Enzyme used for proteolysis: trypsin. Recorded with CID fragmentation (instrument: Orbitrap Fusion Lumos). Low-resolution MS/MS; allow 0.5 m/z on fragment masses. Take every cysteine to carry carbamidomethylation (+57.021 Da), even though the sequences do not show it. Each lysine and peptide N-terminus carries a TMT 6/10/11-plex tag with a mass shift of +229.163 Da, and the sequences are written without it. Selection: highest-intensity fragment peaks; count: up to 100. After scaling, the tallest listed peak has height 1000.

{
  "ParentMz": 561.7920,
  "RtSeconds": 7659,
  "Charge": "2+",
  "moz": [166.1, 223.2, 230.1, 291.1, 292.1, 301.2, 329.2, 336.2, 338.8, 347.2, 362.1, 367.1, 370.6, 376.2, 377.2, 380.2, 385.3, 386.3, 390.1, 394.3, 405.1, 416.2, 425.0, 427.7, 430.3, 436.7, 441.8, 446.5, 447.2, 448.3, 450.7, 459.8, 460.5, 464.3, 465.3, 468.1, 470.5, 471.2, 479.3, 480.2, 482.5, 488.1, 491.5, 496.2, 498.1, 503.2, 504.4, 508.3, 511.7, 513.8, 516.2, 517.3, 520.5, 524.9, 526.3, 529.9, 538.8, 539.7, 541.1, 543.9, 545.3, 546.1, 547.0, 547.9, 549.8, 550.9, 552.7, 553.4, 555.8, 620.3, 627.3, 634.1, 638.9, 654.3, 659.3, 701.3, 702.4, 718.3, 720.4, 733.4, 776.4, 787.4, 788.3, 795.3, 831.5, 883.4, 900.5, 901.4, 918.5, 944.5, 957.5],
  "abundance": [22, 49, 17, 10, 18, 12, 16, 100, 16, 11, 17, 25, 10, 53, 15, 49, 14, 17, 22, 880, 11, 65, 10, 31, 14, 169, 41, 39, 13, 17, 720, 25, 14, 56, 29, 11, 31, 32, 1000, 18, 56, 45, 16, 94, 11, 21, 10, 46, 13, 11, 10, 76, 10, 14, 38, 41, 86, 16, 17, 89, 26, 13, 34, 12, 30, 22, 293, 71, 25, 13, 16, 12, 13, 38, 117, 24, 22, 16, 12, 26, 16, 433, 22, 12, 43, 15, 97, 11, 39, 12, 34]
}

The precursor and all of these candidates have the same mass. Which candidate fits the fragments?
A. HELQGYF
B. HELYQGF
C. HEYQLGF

Option C. Count the b and y ions that match: 9 for A, 11 for B and 14 for C.

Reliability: firm, 99%
Fragment ions: 166.1: y1, 223.2: y2, 336.2: y3, 367.1: b1, 394.3: b4(2+), 450.7: b5(2+), 464.3: y4, 479.3: b6(2+), 496.2: b2, 552.7: parent-H2O(2+), 659.3: b3, 787.4: b4, 788.3: b4+i, 900.5: b5, 901.4: b5+i, 957.5: b6